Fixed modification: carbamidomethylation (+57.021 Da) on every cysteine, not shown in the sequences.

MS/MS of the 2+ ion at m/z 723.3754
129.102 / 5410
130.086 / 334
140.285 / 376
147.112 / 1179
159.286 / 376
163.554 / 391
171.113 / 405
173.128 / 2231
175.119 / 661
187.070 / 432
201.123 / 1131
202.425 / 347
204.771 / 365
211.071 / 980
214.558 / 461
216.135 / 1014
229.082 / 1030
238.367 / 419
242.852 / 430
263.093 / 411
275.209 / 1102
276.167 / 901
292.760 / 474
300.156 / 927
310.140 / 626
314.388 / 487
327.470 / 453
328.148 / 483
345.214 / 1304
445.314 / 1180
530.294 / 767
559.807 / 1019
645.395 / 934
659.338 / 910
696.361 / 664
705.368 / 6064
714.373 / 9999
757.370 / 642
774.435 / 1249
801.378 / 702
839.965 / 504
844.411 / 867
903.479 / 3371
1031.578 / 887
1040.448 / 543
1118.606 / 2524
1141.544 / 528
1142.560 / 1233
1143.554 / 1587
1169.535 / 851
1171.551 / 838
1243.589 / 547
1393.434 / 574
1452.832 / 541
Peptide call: [Acetyl]-EGVSKEEAEGLKK (55%)
Assignments: 147.11 [y1]; 275.21 [y2]; 445.31 [y4]; 645.40 [y6]; 774.44 [y7]; 903.48 [y8]; 1031.58 [y9]; 1118.61 [y10]; 559.81 [y10++]; 229.08 [b2]; 328.15 [b3]; 1171.55 [b11]; 129.10 [y1-H2O]; 130.09 [y1-NH3]; 211.07 [b2-H2O]; 310.14 [b3-H2O]; 1040.45 [b10-H2O]; 300.16 [a3]; 1143.55 [a11]; 714.37 [parent-H2O++]; 171.11 [internal GL]; 187.07 [internal EG]; 216.14 [internal SK]

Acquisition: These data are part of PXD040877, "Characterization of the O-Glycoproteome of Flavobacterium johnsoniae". This sample is of Flavobacterium johnsoniae UW101 origin. The sample: strain: UW101; extract: SDS-PAGE gel bands, trypsin digest. Protease: trypsin. Acquired on Orbitrap Fusion Lumos.